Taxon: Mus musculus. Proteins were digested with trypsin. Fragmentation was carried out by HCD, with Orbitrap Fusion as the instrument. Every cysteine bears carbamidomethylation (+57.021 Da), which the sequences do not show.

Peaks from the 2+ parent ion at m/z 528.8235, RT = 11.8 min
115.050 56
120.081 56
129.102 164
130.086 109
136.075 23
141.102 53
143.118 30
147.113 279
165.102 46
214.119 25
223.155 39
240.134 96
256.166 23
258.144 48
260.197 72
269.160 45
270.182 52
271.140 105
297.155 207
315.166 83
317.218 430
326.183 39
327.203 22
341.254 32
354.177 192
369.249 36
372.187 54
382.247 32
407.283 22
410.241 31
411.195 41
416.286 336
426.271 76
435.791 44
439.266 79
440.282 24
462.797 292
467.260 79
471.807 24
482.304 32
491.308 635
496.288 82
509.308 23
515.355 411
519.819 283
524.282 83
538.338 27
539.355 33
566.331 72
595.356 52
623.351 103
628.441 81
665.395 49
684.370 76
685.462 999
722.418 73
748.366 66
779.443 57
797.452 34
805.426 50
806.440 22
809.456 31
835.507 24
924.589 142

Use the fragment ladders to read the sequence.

The neutral mass calculated from the precursor m/z 528.8235 and charge 2+ is 1055.632 Da.

y series, C-terminal end first, starting from the mass of water plus a proton (19.018):
y1 147.113: +128.095 = K
y2 260.197: +113.084 = L/I
y3 317.218: +57.021 = G
y4 416.286: +99.068 = V
y5 515.355: +99.069 = V
y6 628.441: +113.086 = L/I
y7 685.462: +57.021 = G
How far from the last y ion to MH+? 371.18 = a gap, left open

We read the b series from the N-terminus, starting from a proton (1.007):
b? 372.187: +371.180 = a gap, left open
b? 797.452: +425.265 = a gap, left open
From: last b ion; to: whole peptide (MH+ - H2O); difference: 241.18 = possibly K + L/I (order not shown)

What the steps support is {371.180}GLVVGLK; they leave the rest open. I and L are not distinguished.

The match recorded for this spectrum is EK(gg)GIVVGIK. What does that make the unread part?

The gap of 371.180 is EK(gg), calculated 371.180.
Calculated mass 1055.634 Da; observed 1055.632 Da.

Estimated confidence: confident
Identified fragments:
- 129.102: y1-H2O+
- 130.086: y1-NH3+
- 147.113: y1+
- 256.166: internal VVG
- 260.197: y2+
- 270.182: internal GIV
- 317.218: y3+
- 354.177: b2-H2O+
- 369.249: internal GIVV
- 372.187: b2+
- 411.195: b3-H2O+
- 416.286: y4+
- 515.355: y5+
- 519.819: precursor-H2O++
- 524.282: b4-H2O+
- 623.351: b5-H2O+
- 628.441: y6+
- 685.462: y7+
- 722.418: b6-H2O+
- 779.443: b7-H2O+
- 797.452: b7+